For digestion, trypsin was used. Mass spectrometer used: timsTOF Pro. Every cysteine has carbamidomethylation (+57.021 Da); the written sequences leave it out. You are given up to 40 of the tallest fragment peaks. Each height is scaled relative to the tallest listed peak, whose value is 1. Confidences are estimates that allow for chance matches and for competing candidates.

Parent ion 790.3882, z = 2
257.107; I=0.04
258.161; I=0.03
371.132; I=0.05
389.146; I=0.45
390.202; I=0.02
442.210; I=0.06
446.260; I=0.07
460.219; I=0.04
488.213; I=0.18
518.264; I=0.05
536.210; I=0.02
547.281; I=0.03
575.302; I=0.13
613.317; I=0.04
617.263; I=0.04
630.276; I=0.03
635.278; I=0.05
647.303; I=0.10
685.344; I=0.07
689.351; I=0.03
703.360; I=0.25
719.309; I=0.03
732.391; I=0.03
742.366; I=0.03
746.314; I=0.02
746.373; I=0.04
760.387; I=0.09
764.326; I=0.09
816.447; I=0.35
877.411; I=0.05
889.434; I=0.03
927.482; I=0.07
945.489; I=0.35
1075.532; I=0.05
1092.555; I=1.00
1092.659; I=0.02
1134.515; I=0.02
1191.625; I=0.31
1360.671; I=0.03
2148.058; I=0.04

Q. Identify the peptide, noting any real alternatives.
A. SDWVFELQELEGK
Confidence: 99%

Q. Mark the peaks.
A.
  371.132 b3-18
  389.146 b3
  390.202 FEL internal
  446.260 y4
  460.219 a4
  488.213 b4
  518.264 FELQ internal
  575.302 y5
  617.263 b5-18
  635.278 b5
  685.344 y6-18
  689.351 y11^2
  703.360 y6
  746.314 b6-18
  764.326 b6
  816.447 y7
  877.411 b7
  927.482 y8-18
  945.489 y8
  1075.532 y9-17
  1092.555 y9
  1134.515 b9
  1191.625 y10
  1360.671 y11-17

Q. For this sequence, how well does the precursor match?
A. theoretical_mz=790.3856; error=+3.3 ppm.